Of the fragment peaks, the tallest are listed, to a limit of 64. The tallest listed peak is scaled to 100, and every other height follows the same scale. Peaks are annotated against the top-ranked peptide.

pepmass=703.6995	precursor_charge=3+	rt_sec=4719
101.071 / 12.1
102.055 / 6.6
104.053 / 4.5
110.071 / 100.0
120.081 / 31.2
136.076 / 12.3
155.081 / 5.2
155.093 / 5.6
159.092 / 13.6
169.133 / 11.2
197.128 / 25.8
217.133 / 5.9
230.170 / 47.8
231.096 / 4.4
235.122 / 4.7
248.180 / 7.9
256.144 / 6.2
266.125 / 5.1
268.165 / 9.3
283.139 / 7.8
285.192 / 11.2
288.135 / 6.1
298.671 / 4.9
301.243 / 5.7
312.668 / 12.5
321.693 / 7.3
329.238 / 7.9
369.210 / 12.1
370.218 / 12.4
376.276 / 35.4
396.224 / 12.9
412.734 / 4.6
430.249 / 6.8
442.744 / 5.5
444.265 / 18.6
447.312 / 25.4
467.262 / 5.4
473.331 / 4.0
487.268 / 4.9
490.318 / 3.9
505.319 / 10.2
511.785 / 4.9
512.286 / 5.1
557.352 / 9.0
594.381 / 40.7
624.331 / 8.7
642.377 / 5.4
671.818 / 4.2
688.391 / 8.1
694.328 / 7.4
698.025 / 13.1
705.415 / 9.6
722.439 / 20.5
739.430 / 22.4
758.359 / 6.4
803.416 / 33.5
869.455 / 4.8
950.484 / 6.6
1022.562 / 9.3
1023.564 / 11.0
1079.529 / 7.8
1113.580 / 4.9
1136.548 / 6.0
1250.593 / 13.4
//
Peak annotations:
- y1, 376.276
- y2, 447.312
- y3, 594.381
- y4, 722.439
- y5(2+), 430.249
- b1, 329.238
- b2, 444.265
- b3, 557.352
- b4, 688.391
- b5, 803.416
- b6, 950.484
- b7, 1079.529
- b8, 1136.548
- b9, 1250.593
- b10(2+), 694.328
- b11(2+), 758.359
- y4-NH3, 705.415
- a1, 301.243
- precursor-NH3(3+), 698.025
- internal-HQ, 266.125
- Imm-Q, 101.071
- Imm-E, 102.055
- Imm-M, 104.053
- Imm-H, 110.071
- Imm-F, 120.081
- tag ion, 230.170
Suggested sequence: [TMT6plex]-VDLMDFEGNHQFAK[TMT6plex], probability 0.99
Mods: a TMT 6/10/11-plex tag on the N-terminus and a TMT 6/10/11-plex tag on K14 | Molecular formula: C89[13C]8H147N21[15N]2O27S | Share of listed intensity explained: 61% | Bonds covered: 13 of 13 | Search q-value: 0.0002 | Protein: Ficolin 2 (FCN2, A0A8C0PRX5) | Residues: 202-215 | Measured neutral mass: 2108.077 Da | Order not shown by the fragments: none

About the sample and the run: Species: Canis lupus. Sample details: material: serum. Digestion enzyme: trypsin. The peptides were measured on Q Exactive.